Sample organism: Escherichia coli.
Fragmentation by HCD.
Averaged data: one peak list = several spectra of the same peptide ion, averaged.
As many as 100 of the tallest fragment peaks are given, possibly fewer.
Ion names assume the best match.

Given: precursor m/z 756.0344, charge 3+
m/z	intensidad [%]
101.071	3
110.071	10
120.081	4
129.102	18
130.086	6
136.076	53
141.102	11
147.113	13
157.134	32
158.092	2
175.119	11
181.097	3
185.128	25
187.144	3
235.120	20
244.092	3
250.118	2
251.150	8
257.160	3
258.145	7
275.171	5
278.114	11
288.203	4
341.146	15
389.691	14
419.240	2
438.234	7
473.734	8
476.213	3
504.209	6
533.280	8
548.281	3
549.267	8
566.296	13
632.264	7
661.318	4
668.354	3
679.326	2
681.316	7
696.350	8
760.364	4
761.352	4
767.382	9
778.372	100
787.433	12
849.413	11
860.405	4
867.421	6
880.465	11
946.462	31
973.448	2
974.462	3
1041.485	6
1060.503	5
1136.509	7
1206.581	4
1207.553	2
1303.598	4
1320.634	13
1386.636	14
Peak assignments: [(147.113, "y1"), (275.171, "y2"), (438.234, "y3"), (566.296, "y4"), (681.316, "y5"), (778.372, "y6"), (389.691, "y6^2"), (849.413, "y7"), (946.462, "y8"), (473.734, "y8^2"), (1060.503, "y9"), (1386.636, "y12"), (867.421, "y15^2"), (1041.485, "y18^2"), (185.128, "b2"), (767.382, "b7"), (880.465, "b8"), (1206.581, "b11"), (1320.634, "b12"), (129.102, "y1-H2O"), (130.086, "y1-NH3"), (257.160, "y2-H2O"), (258.145, "y2-NH3"), (548.281, "y4-H2O"), (549.267, "y4-NH3"), (760.364, "y6-H2O"), (761.352, "y6-NH3"), (1303.598, "b12-NH3"), (157.134, "a2"), (235.120, "int. PH"), (244.092, "int. DQ"), (250.118, "int. YN-CO"), (251.150, "int. HL"), (278.114, "int. YN"), (341.146, "int. PDQ"), (419.240, "int. APHL"), (504.209, "int. PDQY"), (632.264, "int. PDQYQ"), (101.071, "Imm-Q"), (110.071, "Imm-H"), (136.076, "Imm-Y")]
Peptide candidates:
  LAYNAPHLPNDNPAPDQYQK - 0.99
Formula: C101H148N28O32
Cleavages seen: 13 of 19
Source protein: Uncharacterized sulfatase YdeN (ydeN, P77318)
Organism: Escherichia coli
Stretches of unproven order: L1-A2, Y3-A5, P6-H7, P9-D11